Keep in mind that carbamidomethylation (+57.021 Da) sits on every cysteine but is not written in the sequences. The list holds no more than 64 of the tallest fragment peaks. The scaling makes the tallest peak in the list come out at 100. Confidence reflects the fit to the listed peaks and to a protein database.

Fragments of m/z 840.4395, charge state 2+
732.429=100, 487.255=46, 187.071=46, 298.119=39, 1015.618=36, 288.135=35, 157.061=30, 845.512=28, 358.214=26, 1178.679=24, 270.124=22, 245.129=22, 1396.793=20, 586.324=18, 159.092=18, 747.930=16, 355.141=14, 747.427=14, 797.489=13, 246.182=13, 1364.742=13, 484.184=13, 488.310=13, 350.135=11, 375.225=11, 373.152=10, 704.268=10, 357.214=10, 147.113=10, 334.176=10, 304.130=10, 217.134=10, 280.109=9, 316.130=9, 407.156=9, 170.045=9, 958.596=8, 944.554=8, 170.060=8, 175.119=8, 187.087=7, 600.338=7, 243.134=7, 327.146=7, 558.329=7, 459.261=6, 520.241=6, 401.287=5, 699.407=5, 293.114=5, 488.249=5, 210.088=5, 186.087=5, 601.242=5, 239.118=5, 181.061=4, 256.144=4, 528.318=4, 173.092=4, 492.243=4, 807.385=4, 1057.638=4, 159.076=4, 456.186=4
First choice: EWGEYGLLPFLEVK
Certainty: very strong, 99%
Other contenders: none
Modified residues: none | Mass error: +2.3 ppm | Intensity explained: 69% | Bonds covered: 11 of 13 | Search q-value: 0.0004 | Stretches of unproven order: E1-W2, P9-F10
Labelled peaks:
y1 147.113
int. GE-CO 159.076
immonium W 159.092
int. GE 187.071
int. PF-CO 217.134
int. LE 243.134
int. PF 245.129
y2 246.182
a2 288.135
int. EY 293.114
b2-H2O 298.119
b2 316.130
int. YGL 334.176
int. GEY 350.135
b3-H2O 355.141
y3-H2O 357.214
int. LPF 358.214
b3 373.152
y3 375.225
int. GEYG 407.156
b4-H2O 484.184
int. PFLE 487.255
y4 488.310
int. PFLEV 586.324
b6-H2O 704.268
y6 732.429
y7 845.512
y8 958.596
y9 1015.618
y10 1178.679
y12 1364.742

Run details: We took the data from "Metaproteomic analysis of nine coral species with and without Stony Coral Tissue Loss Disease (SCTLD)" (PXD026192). Sample details: organism: Dichocoenia stokesii; material: coral nubbin (tissue with skeleton). Proteins were cut into peptides with trypsin. Instrument: Orbitrap Fusion Lumos.